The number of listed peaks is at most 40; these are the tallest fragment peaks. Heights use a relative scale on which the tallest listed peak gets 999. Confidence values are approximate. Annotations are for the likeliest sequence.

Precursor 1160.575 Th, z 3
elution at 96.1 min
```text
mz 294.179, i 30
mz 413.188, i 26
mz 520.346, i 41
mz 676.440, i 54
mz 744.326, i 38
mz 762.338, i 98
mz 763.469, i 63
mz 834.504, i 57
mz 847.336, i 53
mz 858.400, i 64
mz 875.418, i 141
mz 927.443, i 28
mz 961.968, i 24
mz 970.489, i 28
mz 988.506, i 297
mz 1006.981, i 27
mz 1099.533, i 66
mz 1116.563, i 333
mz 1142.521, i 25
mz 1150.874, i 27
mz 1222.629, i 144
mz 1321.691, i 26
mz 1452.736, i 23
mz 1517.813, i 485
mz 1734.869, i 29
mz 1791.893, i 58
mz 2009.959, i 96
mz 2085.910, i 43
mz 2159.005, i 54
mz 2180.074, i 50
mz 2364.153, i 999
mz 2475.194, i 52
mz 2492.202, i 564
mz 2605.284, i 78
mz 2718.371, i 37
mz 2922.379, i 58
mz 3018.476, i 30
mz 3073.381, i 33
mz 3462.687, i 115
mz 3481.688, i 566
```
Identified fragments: 294.179 y2 +FK, 520.346 y4 +LI, 676.440 y6 +GV, 763.469 y7 +S, 834.504 y8 +A, 1222.629 y12, 1321.691 y13 +V, 1517.813 y15 +PV, 1734.869 y17 +GC(cam), 1791.893 y18 +G, 961.968 y19++ +M, 2009.959 y20 +S, 2180.074 y22 +GL, 2364.153 y24 +PS, 2492.202 y25 +Q, 2605.284 y26 +I, 2718.371 y27 +L, 762.338 b7, 875.418 b8 +L, 988.506 b9 +I, 1116.563 b10 +Q, 2159.005 b21, 2475.194 y25-NH3, 744.326 b7-H2O, 858.400 b8-NH3, 970.489 b9-H2O, 1099.533 b10-NH3, 1452.736 b14-H2O
Proposed peptide: DLFSNGQLIQPSGLSMGGC(cam)PVVGEDSASGVLIFK
Certainty: 99%
PTMs: carbamidomethylation on C19
Formula: C152H243N39O50S2
Theoretical neutral mass: 3478.7112 Da
Share of listed intensity explained: 80%
Bond coverage: 17 of 33
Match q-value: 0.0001
Protein: Zona pellucida sperm-binding protein 3 (A0A8C1GF53)
Neutral mass: 3478.703 Da
Order not fixed by the main ion series: D1-Q7, P11-S12, G13-L14, G18-C19, P20-V21, G23-S26, G29-V30, F33-K34

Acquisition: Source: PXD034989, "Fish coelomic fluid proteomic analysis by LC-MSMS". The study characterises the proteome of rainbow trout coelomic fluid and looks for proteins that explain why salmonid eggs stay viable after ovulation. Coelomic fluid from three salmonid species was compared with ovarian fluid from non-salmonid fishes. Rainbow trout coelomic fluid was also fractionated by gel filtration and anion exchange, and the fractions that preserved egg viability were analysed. Digestion of the proteins employed trypsin. Mass spectrometer used: timsTOF Pro.